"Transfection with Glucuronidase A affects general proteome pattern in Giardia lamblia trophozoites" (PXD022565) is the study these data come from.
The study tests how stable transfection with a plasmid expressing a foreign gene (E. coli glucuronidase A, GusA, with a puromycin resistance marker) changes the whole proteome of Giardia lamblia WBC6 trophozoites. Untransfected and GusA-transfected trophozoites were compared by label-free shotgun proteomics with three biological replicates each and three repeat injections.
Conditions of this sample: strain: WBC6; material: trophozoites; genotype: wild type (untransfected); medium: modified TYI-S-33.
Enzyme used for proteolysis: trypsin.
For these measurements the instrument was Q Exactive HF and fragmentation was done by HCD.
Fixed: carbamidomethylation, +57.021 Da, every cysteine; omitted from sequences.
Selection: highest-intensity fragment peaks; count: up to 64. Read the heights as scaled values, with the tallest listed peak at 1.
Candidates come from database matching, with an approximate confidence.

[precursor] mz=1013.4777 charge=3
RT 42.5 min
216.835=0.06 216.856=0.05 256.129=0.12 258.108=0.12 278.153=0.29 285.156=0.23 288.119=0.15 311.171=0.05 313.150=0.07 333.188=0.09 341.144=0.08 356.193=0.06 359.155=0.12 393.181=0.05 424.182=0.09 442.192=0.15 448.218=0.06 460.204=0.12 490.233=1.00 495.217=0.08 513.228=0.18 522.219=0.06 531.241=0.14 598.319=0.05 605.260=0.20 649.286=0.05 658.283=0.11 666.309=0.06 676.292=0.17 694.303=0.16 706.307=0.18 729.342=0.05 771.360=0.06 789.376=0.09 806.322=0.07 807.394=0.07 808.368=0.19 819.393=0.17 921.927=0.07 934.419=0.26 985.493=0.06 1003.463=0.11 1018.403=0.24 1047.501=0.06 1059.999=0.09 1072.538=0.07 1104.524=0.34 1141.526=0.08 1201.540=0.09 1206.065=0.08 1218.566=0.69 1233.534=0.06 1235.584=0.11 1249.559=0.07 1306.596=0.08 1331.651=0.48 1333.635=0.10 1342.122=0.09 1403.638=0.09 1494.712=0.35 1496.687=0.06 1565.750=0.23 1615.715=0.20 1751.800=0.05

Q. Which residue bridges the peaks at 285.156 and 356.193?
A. Gap: 71.037 | Match: alanine (A) | Residue mass: 71.037

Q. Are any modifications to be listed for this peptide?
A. No, there is none to report.

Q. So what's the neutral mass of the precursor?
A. From (m/z − 1.00728) × 3 we get 3037.411 Da.

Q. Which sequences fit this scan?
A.
1. GNLAANSEYLYNLPDGLSKPDENDDTGR, highly likely, 90%

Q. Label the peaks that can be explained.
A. 1018.403 y(9), 285.156 b(3), 1615.715 y(15), 808.368 y(15)++, 1003.463 y(18)++, 333.188 y(3), 1059.999 y(19)++, 1342.122 y(24)++, 1403.638 y(13), 1141.526 y(20)++, 1306.596 y(23)++, 1206.065 y(21)++, 921.927 y(17)++, 1249.559 y(22)++, 806.322 y(7), 1233.534 y(11), 448.218 y(4), 356.193 b(4), 598.319 internal-PDGLSK
Another precursor seems to contribute: ATTGEAYINGLDLTDPDMK/2 at m/z 1012.98, with 278.153 y(2), 393.181 y(3), 460.204 b(5), 490.233 y(4), 531.241 b(6), 605.260 y(5), 694.303 b(7), 706.307 y(6), 819.393 y(7), 934.419 y(8), 1047.501 y(9), 1104.524 y(10), 1218.566 y(11), 1331.651 y(12), 1494.712 y(13), 1565.750 y(14)